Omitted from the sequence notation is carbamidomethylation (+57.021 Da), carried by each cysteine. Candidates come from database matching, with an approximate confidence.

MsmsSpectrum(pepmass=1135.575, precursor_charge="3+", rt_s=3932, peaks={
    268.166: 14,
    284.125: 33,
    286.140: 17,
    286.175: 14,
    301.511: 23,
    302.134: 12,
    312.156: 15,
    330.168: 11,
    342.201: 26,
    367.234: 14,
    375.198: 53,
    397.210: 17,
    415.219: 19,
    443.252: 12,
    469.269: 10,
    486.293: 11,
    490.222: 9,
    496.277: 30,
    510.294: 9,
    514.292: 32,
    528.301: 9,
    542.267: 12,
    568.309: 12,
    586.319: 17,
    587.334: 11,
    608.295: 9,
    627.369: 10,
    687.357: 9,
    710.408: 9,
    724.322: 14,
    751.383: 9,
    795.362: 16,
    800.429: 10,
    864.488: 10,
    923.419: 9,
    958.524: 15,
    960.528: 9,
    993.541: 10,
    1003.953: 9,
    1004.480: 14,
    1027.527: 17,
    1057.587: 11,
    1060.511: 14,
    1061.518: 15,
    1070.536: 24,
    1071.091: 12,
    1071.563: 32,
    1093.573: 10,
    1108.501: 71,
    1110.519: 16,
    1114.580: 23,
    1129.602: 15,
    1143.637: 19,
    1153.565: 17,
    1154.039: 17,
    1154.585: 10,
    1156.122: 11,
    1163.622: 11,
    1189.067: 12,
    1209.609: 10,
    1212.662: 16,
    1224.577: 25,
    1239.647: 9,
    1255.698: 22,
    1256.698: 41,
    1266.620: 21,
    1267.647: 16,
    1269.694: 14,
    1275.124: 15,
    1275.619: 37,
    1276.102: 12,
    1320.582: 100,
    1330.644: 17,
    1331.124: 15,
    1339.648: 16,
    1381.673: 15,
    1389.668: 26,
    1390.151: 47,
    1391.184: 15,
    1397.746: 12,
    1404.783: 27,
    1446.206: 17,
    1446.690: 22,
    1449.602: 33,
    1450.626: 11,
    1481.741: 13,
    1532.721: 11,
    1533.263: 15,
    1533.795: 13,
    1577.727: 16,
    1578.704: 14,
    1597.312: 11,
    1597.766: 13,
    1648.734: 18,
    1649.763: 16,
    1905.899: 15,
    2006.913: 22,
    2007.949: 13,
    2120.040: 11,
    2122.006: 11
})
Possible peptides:
- LVETALTQTAAWLTGSLAKEPDGQQAAYDAER, 0.99
Elemental formula: C148H234N40O52; Explained intensity: 49%; Bonds covered: 21 of 31; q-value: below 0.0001; Measured neutral mass: 3403.703 Da; Residues whose order the peaks leave open: L1-E3, T7-Q8, G15-L17, P21-D22, G23-Q24, A27-Y28, A30-R32
Annotation: 268.17 TAL-18 internal, 284.13 ETA-18 internal, 286.18 TAL internal, 302.13 ETA internal, 312.16 VET-18 internal, 330.17 VET internal, 342.20 b3, 375.20 y3, 415.22 ETAL internal, 443.25 b4, 486.29 a5, 490.22 y4, 496.28 b5-18, 514.29 b5, 627.37 b6, 710.41 b7-18, 724.32 y6, 795.36 y7, 923.42 y8, 1060.51 y20(2+), 1108.50 y10, 1153.57 y21(2+), 1189.07 y22(2+), 1224.58 y23(2+), 1266.62 y24-17(2+), 1267.65 b12-18, 1275.12 y24(2+), 1275.62 y24(2+) iso1, 1320.58 y12, 1330.64 y25-17(2+), 1389.67 y26(2+), 1446.21 y27(2+), 1449.60 y13, 1481.74 y28(2+), 1577.73 y14, 1648.73 y15, 1905.90 y18, 2006.91 y19, 2120.04 y20

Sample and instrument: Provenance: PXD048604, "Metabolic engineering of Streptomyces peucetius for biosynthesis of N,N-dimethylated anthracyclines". The biological material was derived from Streptomyces peucetius subsp. caesius. Protease used: trypsin. Tandem mass spectra were obtained on Q Exactive HF by means of HCD fragmentation.